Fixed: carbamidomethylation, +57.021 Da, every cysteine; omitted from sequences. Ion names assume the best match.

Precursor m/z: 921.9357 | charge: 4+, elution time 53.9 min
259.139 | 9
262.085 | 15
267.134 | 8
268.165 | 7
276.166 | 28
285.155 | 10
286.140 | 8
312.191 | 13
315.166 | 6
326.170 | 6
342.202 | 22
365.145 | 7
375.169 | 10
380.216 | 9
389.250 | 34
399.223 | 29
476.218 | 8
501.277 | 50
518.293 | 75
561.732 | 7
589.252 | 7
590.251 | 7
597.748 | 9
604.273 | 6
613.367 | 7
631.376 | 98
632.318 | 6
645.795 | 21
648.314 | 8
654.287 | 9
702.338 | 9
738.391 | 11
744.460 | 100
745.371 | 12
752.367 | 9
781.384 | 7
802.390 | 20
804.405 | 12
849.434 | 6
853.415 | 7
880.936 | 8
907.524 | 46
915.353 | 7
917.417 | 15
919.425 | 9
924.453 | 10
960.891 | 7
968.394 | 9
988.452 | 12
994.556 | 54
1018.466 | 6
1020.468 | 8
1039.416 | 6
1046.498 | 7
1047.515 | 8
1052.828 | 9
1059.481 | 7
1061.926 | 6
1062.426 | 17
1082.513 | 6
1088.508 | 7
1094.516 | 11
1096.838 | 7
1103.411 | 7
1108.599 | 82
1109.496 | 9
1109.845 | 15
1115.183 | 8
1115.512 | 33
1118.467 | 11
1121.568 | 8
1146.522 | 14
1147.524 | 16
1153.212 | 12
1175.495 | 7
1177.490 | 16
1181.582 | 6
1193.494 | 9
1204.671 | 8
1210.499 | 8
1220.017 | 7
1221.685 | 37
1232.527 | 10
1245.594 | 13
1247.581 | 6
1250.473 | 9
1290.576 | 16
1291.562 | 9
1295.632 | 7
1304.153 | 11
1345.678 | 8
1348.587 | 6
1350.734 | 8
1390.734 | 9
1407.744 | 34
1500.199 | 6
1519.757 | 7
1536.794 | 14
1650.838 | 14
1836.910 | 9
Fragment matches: y2+ = 276.166; y3+ = 389.250; y4+ = 518.293; y5+ = 631.376; y6+ = 744.460; y7+ = 907.524; y8+ = 994.556; y9+ = 1108.599; y10+ = 1221.685; y28+++ = 1115.183; b3+ = 342.202; b4+ = 399.223; b21++ = 1232.527; y2-NH3+ = 259.139; y5-H2O+ = 613.367; GDL internal = 286.140; LNS internal = 315.166; NSY internal = 365.145
Sequence: DLLGMTADEM[+15.9949]HEVFKEWNEGDLNSYLIEITR
Conf.: 70%
Close rivals: DLLGM[+15.9949]TADEMHEVFKEWNEGDLNSYLIEITR, 20%
The doubt is over which residue is modified.

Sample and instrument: Experimental condition: organism: SEM1b microbial consortium (Ruminiclostridium thermocellum, Coprothermobacter proteolyticus, Methanothermobacter thermautotrophicus and others); material: cells from culture; medium: spruce cellulose medium; time: 18 h. The proteins were cleaved with trypsin. Spectra from Q Exactive, fragmentation method HCD.